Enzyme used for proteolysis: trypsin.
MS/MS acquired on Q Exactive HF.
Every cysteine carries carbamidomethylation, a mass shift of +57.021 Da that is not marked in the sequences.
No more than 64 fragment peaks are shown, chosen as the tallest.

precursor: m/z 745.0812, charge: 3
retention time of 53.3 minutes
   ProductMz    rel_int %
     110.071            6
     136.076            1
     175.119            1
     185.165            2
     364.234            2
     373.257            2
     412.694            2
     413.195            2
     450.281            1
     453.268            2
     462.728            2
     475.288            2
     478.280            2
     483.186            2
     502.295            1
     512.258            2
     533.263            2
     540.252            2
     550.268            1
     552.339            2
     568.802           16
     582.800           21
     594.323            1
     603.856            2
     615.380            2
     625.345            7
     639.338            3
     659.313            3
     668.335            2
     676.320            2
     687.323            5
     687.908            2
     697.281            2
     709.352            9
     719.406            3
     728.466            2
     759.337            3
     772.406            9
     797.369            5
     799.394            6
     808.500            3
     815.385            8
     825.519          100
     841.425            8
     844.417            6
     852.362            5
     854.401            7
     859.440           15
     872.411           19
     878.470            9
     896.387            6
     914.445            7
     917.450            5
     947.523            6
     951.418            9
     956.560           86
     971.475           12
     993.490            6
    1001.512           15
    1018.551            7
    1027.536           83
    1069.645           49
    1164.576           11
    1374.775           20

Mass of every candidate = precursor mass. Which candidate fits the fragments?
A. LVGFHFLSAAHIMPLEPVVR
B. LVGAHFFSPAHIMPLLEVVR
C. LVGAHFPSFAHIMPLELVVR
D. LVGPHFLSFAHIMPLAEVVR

Answer: B
Matched fragment ions of the b and y series: 2 for A, 20 for B, 15 for C and 3 for D.

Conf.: 99%
Ions assigned: 175.119 [y1+ +R], 373.257 [y3+ +VV], 502.295 [y4+ +E], 615.380 [y5+ +L], 728.466 [y6+ +L], 825.519 [y7+ +P], 956.560 [y8+ +M], 1069.645 [y9+ +I], 603.856 [y10++ +H], 1374.775 [y12+ +PA], 687.908 [y12++], 878.470 [y15++ +FFS], 478.280 [b5+], 625.345 [b6+ +F], 772.406 [b7+ +F], 859.440 [b8+ +S], 1027.536 [b10+ +PA], 1164.576 [b11+ +H], 582.800 [b11++], 639.338 [b12++ +I], 808.500 [y7-NH3+], 841.425 [b8-H2O+], 185.165 [a2+], 450.281 [a5+], 413.195 [internal-GAHF], 453.268 [internal-PLLE], 552.339 [internal-PLLEV], 110.071 [imm H]